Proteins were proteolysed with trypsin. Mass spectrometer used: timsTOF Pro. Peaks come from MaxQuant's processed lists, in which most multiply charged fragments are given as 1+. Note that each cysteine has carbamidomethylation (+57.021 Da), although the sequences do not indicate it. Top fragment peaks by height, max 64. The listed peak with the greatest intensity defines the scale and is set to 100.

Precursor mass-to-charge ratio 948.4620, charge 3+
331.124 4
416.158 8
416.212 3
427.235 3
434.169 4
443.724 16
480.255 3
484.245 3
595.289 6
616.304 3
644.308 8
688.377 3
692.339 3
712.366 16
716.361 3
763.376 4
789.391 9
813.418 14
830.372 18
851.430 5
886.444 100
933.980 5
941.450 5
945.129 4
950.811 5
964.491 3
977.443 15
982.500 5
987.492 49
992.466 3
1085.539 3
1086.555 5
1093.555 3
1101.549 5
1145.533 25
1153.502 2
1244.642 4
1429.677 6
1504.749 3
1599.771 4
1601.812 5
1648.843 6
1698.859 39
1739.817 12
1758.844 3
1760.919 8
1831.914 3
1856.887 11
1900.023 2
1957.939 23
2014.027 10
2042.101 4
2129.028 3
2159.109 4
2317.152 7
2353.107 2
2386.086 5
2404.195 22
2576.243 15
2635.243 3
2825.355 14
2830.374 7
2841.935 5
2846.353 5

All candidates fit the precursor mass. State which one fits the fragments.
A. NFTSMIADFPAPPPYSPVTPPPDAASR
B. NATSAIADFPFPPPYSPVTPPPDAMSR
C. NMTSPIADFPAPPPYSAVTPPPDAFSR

Best fit: C
Matched b and y ions: 3 for A, 0 for B and 23 for C.

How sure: 99%
Identified fragments: b(4)-18 at 416.158, b(4) at 434.169, y(8)^2+ at 443.724, y(4) at 480.255, y(5) at 595.289, b(6) at 644.308, y(6) at 692.339, y(7) at 789.391, b(8) at 830.372, y(8) at 886.444, y(18)^2+ at 933.980, b(9) at 977.443, y(9) at 987.492, y(10) at 1086.555, b(11) at 1145.533, y(12) at 1244.642, y(14) at 1504.749, b(15) at 1599.771, y(15) at 1601.812, y(16) at 1698.859, b(17)-18 at 1739.817, b(18) at 1856.887, b(19) at 1957.939, y(19) at 2014.027, y(20) at 2129.028